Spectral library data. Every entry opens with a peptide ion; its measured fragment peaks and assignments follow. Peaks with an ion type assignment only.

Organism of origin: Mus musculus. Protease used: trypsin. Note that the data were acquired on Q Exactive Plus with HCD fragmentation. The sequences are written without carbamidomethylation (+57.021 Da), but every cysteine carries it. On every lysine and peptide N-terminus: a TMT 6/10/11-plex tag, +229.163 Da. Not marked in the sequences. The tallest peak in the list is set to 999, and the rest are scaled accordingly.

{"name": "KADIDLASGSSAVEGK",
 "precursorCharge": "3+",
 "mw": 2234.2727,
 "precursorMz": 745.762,
 "mz": [102.055,145.060,159.076,201.122,229.117,230.169,294.216,376.274,387.247,433.295,443.790,492.298,501.302,544.327,557.844,562.337,584.358,587.424,593.363,627.873,636.878,656.384,661.404,665.389,699.900,708.904,732.441,739.760,743.415,752.421,773.488,778.933,787.938,788.442,819.472,837.470,901.994,906.503,963.526,1001.597,1050.556,1114.681,1121.593,1185.715,1234.672,1331.700],
 "ab": [15,18,24,22,17,370,27,131,457,400,33,15,999,31,276,367,16,28,299,73,95,56,201,97,70,86,123,19,111,53,57,67,48,55,86,20,18,40,66,97,98,40,47,31,26,24],
 "annotation": ["immonium E","int SG","int AS","int DI-CO","int DI","intact tag","b1^2","y1","b3^2","y2","b4^2","b5-H2O^2","b5^2","y3-H2O","b6^2","y3","b7-H2O^2","b1","b7^2","b8-H2O^2","b8^2","b9-H2O^2","y4","b9^2","b10-H2O^2","b10^2","y5","precursor-H2O^3","b11-H2O^2","b11^2","b3","b12-H2O^2","b12^2","b12^2 M+1","y6","b13^2","b14^2","y7","y8","b5","y9","b6","y10","b7","y11","y12-H2O"]}
ID confidence: near certain, 99%

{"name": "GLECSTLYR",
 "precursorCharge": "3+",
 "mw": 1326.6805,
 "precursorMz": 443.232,
 "mz": [102.055,112.087,133.043,136.075,157.108,158.092,161.091,171.076,175.118,187.143,189.086,215.138,230.169,249.159,259.196,277.154,287.191,290.079,321.154,338.181,372.279,400.274,434.238,451.265,501.322,529.316,552.312,621.333,639.344,661.352,689.345,758.366,799.370,859.411],
 "ab": [300,32,460,236,11,123,27,61,534,132,31,46,122,84,54,29,463,13,245,402,432,999,37,354,264,678,252,30,282,82,71,37,47,15],
 "annotation": ["immonium E","immonium R-NH3","immonium C(cam)","immonium Y","y1-H2O","y1-NH3","int ST-CO","int ST-H2O","y1","int TL-CO","int ST","int TL","intact tag","int LY-CO","a1","int LY","b1","int EC","y2-NH3","y2","a2","b2","y3-NH3","y3","a3","b3","y4","y5-H2O","y5","a4","b4","b5-H2O","y6","b6-H2O"]}
ID confidence: near certain, 99%

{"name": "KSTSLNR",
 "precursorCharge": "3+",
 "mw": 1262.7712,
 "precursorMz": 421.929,
 "mz": [112.087,157.108,158.092,175.118,230.169,272.134,289.161,294.216,337.732,379.249,388.255,402.244,415.925,416.254,431.771,479.309,488.312,489.276,545.332,590.321,677.353],
 "ab": [203,67,282,991,637,196,70,95,87,64,280,77,142,330,999,71,242,107,263,73,282],
 "annotation": ["immonium R-NH3","y1-H2O","y1-NH3","y1","intact tag","y2-NH3","y2","b1^2","b2^2","b3-H2O^2","b3^2","y3","precursor-H2O^3","precursor-NH3^3","b4^2","b5-H2O^2","b5^2","y4","b6^2","y5","y6"]}
ID confidence: near certain, 99%

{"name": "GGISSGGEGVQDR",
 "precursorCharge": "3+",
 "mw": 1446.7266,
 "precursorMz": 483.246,
 "mz": [101.071,102.055,112.087,115.050,117.066,145.060,157.096,158.091,159.076,169.060,175.118,187.070,202.081,230.169,244.091,273.118,285.154,287.190,290.144,316.216,344.211,400.190,401.175,418.202,429.300,457.294,516.331,517.271,526.316,544.327,557.264,574.292,603.363,613.346,631.358,660.384,685.323,688.378,703.330,717.406,745.401,760.353,817.373,874.440,904.404],
 "ab": [93,384,67,115,37,77,71,230,161,68,967,376,104,381,241,86,34,80,220,160,973,81,258,628,619,934,119,242,323,401,34,999,125,89,216,33,80,206,130,38,323,211,251,105,30],
 "annotation": ["immonium Q","immonium E","immonium R-NH3","int GG","int SG-CO","int SG","int GV","y1-NH3","int GE-CO","int GE-H2O","y1","int GE","int SGG","intact tag","int QD","y2-NH3","int GVQ","b1","y2","a2","b2","y3-H2O","y3-NH3","y3","a3","b3","a4","y4","b4-H2O","b4","y5-NH3","y5","a5","b5-H2O","b5","a6","y6-H2O","b6","y6","a7","b7","y7","y8","b8","y9"]}
ID confidence: near certain, 99%